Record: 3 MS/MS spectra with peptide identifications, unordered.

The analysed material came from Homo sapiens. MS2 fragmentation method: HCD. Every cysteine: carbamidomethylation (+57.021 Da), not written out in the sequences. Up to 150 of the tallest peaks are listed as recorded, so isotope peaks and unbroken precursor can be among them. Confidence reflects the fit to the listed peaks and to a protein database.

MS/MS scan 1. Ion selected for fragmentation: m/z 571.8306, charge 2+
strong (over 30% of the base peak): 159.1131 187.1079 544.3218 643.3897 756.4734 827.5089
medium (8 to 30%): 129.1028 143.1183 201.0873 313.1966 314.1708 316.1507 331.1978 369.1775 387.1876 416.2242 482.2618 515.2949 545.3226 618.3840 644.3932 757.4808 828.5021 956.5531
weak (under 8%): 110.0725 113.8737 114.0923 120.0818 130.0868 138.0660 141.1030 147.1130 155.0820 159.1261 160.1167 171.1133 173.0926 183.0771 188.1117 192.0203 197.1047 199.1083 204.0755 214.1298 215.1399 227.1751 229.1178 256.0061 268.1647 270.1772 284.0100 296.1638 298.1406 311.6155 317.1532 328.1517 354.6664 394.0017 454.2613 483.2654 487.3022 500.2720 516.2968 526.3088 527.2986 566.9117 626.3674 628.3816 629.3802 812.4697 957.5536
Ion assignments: 147.1130 [y1 +K], 331.1978 [y3 +PS], 487.3022 [y4 +R], 544.3218 [y5 +G], 643.3897 [y6 +V], 756.4734 [y7 +L], 827.5089 [y8 +A], 956.5531 [y9 +E], 187.1079 [b2 +SV], 316.1507 [b3 +E], 387.1876 [b4 +A], 500.2720 [b5 +L], 812.4697 [b8 +VGR], 129.1028 [y1-H2O], 130.0868 [y1-NH3], 314.1708 [y3-NH3], 526.3088 [y5-H2O], 527.2986 [y5-NH3], 626.3674 [y6-NH3], 313.1966 [y6-H2O²⁺], 298.1406 [b3-H2O], 369.1775 [b4-H2O], 482.2618 [b5-H2O], 159.1131 [a2], 173.0926 [internal EA-CO], 183.0771 [internal EA-H2O], 201.0873 [internal EA], 214.1298 [internal GR], 229.1178 [internal VE], 160.1167 [a2+i], 188.1117 [b2+i], 317.1532 [b3+i], 483.2654 [b5-H2O+i], 545.3226 [y5+i], 644.3932 [y6+i], 757.4808 [y7+i], 957.5536 [y9+i]
Proposed peptide: SVEALVGRPSK
Conf.: very high
Could also be: none
Protein's organism: Homo sapiens

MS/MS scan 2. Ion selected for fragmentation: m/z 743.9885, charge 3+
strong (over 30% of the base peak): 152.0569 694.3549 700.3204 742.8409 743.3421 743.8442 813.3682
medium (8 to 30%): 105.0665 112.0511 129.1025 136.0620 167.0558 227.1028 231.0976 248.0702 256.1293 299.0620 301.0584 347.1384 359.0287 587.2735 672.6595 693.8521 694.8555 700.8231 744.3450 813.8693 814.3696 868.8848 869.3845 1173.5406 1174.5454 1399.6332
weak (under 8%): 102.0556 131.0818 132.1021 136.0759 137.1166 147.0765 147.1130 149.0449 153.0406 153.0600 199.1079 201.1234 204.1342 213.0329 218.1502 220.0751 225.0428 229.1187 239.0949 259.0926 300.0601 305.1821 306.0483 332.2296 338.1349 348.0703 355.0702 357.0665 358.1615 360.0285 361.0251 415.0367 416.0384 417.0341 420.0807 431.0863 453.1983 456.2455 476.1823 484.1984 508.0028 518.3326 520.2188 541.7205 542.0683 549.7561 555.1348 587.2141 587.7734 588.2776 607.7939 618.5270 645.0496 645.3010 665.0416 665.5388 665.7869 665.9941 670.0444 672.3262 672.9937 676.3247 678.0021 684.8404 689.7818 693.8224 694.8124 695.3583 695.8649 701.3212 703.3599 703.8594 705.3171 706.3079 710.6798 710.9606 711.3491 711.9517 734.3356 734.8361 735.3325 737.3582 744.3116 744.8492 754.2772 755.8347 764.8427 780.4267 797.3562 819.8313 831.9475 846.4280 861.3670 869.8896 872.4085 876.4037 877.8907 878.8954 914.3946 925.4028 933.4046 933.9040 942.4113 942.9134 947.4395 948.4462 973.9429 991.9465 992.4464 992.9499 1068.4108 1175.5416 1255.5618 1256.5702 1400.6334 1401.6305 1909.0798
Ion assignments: 204.1342 [y2 +KG], 332.2296 [y3 +K], 676.3247 [y7], 876.4037 [y9 +AE], 947.4395 [y10 +A], 1173.5406 [y12 +PE], 587.2735 [y12²⁺], 1399.6332 [y14 +PE], 700.3204 [y14²⁺], 764.8427 [y15²⁺ +E], 813.3682 [y16²⁺ +P], 877.8907 [y17²⁺ +E], 942.4113 [y18²⁺ +E], 991.9465 [y19²⁺ +V], 248.0702 [b2 +SC], 347.1384 [b3 +V], 476.1823 [b4 +E], 755.8347 [y15-H2O²⁺], 868.8848 [y17-H2O²⁺], 933.4046 [y18-H2O²⁺], 587.2141 [b5-H2O], 220.0751 [a2], 358.1615 [internal VEE], 453.1983 [internal EPEP], 102.0556 [Imm-E], 587.7734 [y12²⁺+i], 700.8231 [y14²⁺+i], 701.3212 [y14²⁺+2i], 813.8693 [y16²⁺+i], 814.3696 [y16²⁺+2i], 869.3845 [y17-H2O²⁺+i], 869.8896 [y17-H2O²⁺+2i], 933.9040 [y18-H2O²⁺+i], 942.9134 [y18²⁺+i], 948.4462 [y10+i], 992.4464 [y19²⁺+i], 992.9499 [y19²⁺+2i], 1174.5454 [y12+i], 1175.5416 [y12+2i], 1400.6334 [y14+i], 1401.6305 [y14+2i]
Proposed peptide: SCVEEPEPEPEAAEGDGDKKG
Conf.: very high
Could also be: none
Protein's organism: Homo sapiens

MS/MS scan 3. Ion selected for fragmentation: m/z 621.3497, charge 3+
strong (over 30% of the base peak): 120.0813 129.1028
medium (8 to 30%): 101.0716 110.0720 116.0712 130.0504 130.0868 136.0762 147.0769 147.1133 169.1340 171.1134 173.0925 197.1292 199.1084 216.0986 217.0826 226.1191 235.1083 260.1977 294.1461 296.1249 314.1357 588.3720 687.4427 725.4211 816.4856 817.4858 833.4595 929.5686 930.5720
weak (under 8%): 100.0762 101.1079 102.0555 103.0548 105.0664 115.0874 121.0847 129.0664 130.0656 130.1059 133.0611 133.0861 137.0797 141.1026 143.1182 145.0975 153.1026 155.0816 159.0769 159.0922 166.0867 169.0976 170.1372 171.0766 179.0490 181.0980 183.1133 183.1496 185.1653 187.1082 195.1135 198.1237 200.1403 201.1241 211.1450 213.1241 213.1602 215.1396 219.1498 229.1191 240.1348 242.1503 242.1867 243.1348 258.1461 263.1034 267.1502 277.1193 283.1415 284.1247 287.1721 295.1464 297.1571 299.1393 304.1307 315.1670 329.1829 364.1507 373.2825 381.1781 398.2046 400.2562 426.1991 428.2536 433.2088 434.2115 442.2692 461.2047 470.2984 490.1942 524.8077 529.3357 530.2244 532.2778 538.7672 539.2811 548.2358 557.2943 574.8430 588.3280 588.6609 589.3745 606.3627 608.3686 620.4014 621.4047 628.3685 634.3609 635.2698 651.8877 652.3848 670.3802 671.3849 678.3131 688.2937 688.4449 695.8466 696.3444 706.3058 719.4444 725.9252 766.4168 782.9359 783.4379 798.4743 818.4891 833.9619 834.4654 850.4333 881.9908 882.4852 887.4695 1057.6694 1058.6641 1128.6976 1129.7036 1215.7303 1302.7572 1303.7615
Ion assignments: 147.1133 [y1 +K], 260.1977 [y2 +L], 373.2825 [y3 +L], 588.3720 [y5 +SQ], 687.4427 [y6 +V], 816.4856 [y7 +E], 929.5686 [y8 +I], 1057.6694 [y9 +K], 529.3357 [y9²⁺], 1128.6976 [y10 +A], 1215.7303 [y11 +S], 608.3686 [y11²⁺], 1302.7572 [y12 +S], 651.8877 [y12²⁺], 725.4211 [y13²⁺ +F], 782.9359 [y14²⁺ +D], 833.4595 [y15²⁺ +T], 881.9908 [y16²⁺ +P], 588.3280 [y16³⁺], 197.1292 [b2 +VP], 129.1028 [y1-H2O], 130.0868 [y1-NH3], 242.1867 [y2-H2O], 798.4743 [y7-H2O], 169.1340 [a2], 287.1721 [internal SAK], 296.1249 [internal PTD-H2O], 297.1571 [internal VSQ-H2O], 314.1357 [internal PTD], 315.1670 [internal VSQ], 329.1829 [internal SQL], 364.1507 [internal TDF], 400.2562 [internal SAKI], 428.2536 [internal VSQL], 442.2692 [internal AKIE], 461.2047 [internal PTDF], 470.2984 [internal KIEV], 548.2358 [internal PTDFS], 635.2698 [internal PTDFSS], 101.0716 [Imm-Q], 101.1079 [Imm-K], 102.0555 [Imm-E], 120.0813 [Imm-F], 121.0847 [Imm-F+i], 170.1372 [a2+i], 588.6609 [y16³⁺+i], 589.3745 [y5+i], 652.3848 [y12²⁺+i], 688.4449 [y6+i], 725.9252 [y13²⁺+i], 783.4379 [y14²⁺+i], 817.4858 [y7+i], 818.4891 [y7+2i], 833.9619 [y15²⁺+i], 834.4654 [y15²⁺+2i], 882.4852 [y16²⁺+i], 930.5720 [y8+i], 1058.6641 [y9+i], 1129.7036 [y10+i], 1303.7615 [y12+i]
Proposed peptide: VPTDFSSAKIEVSQLLK
Conf.: very high
Could also be: none
Protein's organism: Homo sapiens